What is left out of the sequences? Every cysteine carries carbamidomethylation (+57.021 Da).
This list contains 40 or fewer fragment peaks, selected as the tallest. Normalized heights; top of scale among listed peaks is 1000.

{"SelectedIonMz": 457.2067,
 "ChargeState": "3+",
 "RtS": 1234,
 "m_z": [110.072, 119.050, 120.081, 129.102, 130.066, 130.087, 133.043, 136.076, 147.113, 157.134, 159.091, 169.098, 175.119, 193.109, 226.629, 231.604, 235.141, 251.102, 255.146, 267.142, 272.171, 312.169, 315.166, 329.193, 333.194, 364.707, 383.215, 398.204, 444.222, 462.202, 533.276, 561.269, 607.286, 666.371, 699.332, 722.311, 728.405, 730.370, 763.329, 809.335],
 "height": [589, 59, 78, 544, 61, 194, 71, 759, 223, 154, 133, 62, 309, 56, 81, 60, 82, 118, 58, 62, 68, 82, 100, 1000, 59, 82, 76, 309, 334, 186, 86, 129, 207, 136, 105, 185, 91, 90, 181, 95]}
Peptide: KGEM(+15.99)VSDYDGPR
Match confidence: 99%
Theoretical neutral mass: 1368.5980 Da
Mass error: +0.2 ppm
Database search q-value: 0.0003
Source protein: Protein disulfide-isomerase (M513_04105, A0A085NG06)
Protein positions: 100-111
Neutral mass: 1368.598 Da
Order not fixed by the main ion series: K1-E3
Fragment assignments:
immonium Y: 136.08
b2-NH3: 169.10
y1: 175.12
b4^2: 231.60
y2-NH3: 255.15
y2: 272.17
y3-NH3: 312.17
b3: 315.17
y3: 329.19
b4-CH4SO: 398.20
y4: 444.22
b4: 462.20
a5: 533.28
b5: 561.27
y5: 607.29
b7-CH4SO: 699.33
y6: 722.31
b7: 763.33
y7: 809.34

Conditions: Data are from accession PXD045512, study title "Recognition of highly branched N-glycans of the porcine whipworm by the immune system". The specimen is from Trichuris suis. The digesting enzyme was trypsin. Acquisition instrument: Q Exactive.